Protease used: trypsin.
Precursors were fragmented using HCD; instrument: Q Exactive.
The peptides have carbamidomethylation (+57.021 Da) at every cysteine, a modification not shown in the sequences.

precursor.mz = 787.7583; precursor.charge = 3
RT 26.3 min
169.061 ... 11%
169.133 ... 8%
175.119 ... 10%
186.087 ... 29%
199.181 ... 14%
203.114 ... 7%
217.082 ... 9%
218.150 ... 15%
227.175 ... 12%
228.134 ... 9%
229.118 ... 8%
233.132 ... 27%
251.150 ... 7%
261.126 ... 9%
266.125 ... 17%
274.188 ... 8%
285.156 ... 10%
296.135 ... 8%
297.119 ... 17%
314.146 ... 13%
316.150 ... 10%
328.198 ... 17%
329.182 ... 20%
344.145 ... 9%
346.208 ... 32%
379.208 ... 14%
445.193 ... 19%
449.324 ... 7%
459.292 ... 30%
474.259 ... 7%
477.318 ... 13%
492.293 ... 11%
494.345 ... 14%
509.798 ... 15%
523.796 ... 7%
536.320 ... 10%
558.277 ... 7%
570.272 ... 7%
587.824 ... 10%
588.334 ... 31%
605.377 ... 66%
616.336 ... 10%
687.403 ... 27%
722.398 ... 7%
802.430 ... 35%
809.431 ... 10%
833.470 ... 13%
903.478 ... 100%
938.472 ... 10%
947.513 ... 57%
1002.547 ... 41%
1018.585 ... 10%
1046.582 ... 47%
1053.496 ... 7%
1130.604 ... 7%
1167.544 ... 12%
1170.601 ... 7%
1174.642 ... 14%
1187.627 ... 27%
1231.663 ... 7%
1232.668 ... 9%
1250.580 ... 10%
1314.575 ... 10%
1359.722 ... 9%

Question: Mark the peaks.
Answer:
- y2, 218.150
- y3, 346.208
- y4, 459.292
- y5, 588.334
- y6, 687.403
- y7, 802.430
- y8, 903.478
- y9, 1002.547
- y10, 1130.604
- y11, 1187.627
- b2, 227.175
- b4, 477.318
- b5, 605.377
- b7, 833.470
- b9, 947.513
- b9++, 474.259
- b10, 1046.582
- b10++, 523.796
- b11, 1174.642
- b11++, 587.824
- b12, 1231.663
- b12++, 616.336
- b13, 1359.722
- y3-H2O, 328.198
- y3-NH3, 329.182
- y11-NH3, 1170.601
- a2, 199.181
- a4, 449.324
- a10, 1018.585
- QG internal, 186.087
- TD internal, 217.082
- VQ internal, 228.134
- VE internal, 229.118
- LH internal, 251.150
- HQ internal, 266.125
- GVQ internal, 285.156
- QGQ internal, 314.146
- VTD internal, 316.150
- DVE internal, 344.145
- LHQ internal, 379.208
- TDVE internal, 445.193
- LLHQ internal, 492.293
- PMGGVQ internal, 570.272
- b12 M+1, 1232.668

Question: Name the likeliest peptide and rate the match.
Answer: {"ILLHQPMGGVQGQVTDVEIQAK": "confident, 99%"}
Probably mixed in: M[+15.9949]IM[+15.9949]NDESWYVVR, 2+, precursor 787.85. Ions: y1 175.119, b2 261.126, y2 274.188, y4 536.320, y5 722.398, y6 809.431, y7 938.472, y8 1053.496, y9 1167.544, y10 1314.575